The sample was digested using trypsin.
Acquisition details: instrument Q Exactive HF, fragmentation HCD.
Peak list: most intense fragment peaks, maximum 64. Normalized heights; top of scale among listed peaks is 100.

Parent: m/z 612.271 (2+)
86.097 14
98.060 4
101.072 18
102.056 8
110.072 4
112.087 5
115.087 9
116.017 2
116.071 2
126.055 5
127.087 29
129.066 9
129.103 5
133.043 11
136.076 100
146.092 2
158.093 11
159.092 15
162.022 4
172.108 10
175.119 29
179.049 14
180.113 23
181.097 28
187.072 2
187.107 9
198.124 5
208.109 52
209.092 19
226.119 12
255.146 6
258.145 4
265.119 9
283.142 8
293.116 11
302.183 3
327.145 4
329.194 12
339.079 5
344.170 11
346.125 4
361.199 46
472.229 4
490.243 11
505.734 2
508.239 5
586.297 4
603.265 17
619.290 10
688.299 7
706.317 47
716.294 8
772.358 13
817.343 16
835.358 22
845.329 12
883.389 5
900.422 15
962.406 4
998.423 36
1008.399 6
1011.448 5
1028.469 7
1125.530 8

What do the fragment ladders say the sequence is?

The precursor m/z of 612.271 at charge 2+ translates to a neutral mass of 1222.527 Da.

y series, C-terminal residue first, counted from water plus a proton (19.018):
y1 175.119: +156.101 = R
y2 361.199: +186.080 = W
y3 490.243: +129.044 = E
y4 619.290: +129.047 = E
y5 706.317: +87.027 = S
y6 835.358: +129.041 = E
y7 998.423: +163.065 = Y
Last y ion to whole peptide (MH+): 225.11 = possibly P + Q

Reading, N- to C-terminus: [gap 225.11]YESEEWR (unresolved stretches are given as masses).

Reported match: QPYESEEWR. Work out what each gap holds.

QP weighs 225.111, for the gap of 225.11.
Total: 1222.525 Da calculated, 1222.527 Da from the precursor.

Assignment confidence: confident
Matched peaks: 175.12: y1, 361.20: y2, 490.24: y3, 619.29: y4, 706.32: y5, 835.36: y6, 998.42: y7, 226.12: b2, 158.09: y1-17, 344.17: y2-17, 472.23: y3-18, 817.34: y6-18, 208.11: b2-18, 209.09: b2-17, 716.29: b6-18, 845.33: b7-18, 101.07: a1, 198.12: a2, 603.27: precursor-18^2+, 265.12: int. YE-28, 293.12: int. YE, 346.13: int. ESE, 102.06: immonium E, 112.09: immonium R-17, 136.08: immonium Y, 159.09: immonium W